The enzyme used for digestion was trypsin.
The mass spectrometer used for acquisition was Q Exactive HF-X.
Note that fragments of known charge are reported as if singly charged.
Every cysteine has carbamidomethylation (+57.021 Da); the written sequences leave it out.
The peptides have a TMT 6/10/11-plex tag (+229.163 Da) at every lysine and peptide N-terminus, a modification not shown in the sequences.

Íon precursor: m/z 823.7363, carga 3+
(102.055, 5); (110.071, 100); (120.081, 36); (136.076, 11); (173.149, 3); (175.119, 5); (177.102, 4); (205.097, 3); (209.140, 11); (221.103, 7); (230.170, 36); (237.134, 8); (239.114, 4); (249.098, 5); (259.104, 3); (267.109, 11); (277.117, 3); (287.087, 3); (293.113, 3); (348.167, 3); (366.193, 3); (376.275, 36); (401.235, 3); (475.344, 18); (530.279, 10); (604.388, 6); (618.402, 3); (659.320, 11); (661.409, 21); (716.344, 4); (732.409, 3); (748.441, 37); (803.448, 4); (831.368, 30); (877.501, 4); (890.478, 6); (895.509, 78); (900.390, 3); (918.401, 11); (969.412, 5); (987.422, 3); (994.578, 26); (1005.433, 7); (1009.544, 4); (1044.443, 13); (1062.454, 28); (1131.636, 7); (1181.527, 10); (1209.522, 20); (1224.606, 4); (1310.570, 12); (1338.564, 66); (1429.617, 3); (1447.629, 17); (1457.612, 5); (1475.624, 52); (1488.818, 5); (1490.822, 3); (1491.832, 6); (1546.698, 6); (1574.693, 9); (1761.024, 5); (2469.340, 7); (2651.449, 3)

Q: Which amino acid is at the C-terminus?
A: K, that is, lysine.

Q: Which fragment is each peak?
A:
376.275	y1 +K
475.344	y2 +V
604.388	y3 +E
661.409	y4 +G
748.441	y5 +S
895.509	y6 +F
994.578	y7 +V
1131.636	y8 +H
401.235	b2 +GN
530.279	b3 +E
659.320	b4 +E
716.344	b5 +G
831.368	b6 +D
918.401	b7 +S
1005.433	b8 +S
1062.454	b9 +G
1209.522	b10 +F
1338.564	b11 +E
1475.624	b12 +H
1574.693	b13 +V
877.501	y6-H2O
900.390	b7-H2O
987.422	b8-H2O
1044.443	b9-H2O
1457.612	b12-H2O
1181.527	a10
1310.570	a11
1447.629	a12
1546.698	a13
177.102	internal-GF-CO
205.097	internal-GF
209.140	internal-HV-CO
237.134	internal-HV
239.114	internal-EH-CO
249.098	internal-EH-H2O
267.109	internal-EH
277.117	internal-FE
102.055	imm. E
110.071	imm. H
120.081	imm. F
230.170	whole tag

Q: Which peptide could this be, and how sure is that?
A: GNEEGDSSGFEHVFSGEVK
Confidence: 99%

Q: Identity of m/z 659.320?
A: Assignment for m/z 659.320: b4, i.e. the first 4 residues (GNEE), charge 1+.

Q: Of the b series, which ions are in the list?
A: b2, b3, b4, b5, b6, b7, b8, b9, b10, b11, b12 and b13.

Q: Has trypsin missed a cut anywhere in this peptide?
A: No, none.

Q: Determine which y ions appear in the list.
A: y1, y2, y3, y4, y5, y6, y7 and y8.